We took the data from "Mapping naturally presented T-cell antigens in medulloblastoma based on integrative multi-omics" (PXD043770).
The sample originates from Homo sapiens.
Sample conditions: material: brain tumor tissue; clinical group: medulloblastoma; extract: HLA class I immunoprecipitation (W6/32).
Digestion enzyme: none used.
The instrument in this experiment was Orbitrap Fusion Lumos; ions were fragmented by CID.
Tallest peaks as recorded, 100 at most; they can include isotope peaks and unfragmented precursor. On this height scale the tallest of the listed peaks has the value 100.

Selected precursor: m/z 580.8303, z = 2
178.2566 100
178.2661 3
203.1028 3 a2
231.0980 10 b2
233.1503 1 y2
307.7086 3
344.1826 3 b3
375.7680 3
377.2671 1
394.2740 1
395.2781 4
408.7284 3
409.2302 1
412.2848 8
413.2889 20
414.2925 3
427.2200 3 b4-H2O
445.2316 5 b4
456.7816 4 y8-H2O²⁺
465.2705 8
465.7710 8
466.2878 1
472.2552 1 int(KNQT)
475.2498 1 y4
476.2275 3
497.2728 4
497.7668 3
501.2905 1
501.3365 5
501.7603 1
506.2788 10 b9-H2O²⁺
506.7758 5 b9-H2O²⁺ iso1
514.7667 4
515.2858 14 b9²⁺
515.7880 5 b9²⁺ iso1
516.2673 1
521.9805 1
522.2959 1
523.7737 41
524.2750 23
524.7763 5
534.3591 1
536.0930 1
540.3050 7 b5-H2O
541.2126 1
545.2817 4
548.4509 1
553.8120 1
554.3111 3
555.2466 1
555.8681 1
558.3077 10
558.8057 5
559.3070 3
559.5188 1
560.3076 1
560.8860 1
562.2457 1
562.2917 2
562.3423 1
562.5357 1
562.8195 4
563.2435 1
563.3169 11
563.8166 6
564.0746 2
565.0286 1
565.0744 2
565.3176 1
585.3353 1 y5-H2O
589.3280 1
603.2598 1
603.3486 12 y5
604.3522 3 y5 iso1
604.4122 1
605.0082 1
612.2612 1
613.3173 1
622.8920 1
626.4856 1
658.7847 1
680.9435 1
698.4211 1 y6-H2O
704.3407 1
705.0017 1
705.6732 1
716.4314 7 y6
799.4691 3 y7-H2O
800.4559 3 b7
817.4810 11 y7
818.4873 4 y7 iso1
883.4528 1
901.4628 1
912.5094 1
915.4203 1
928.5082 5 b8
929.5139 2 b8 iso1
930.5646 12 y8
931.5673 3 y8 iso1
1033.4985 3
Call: TELTLKNQTL (almost certain)
Elemental formula: C50H89N13O18; Theoretical neutral mass: 1159.6449 Da; Mass error: +1.0 ppm; Explained intensity: 29%; Bond coverage: 8 of 9; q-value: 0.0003; Protein's organism: Homo sapiens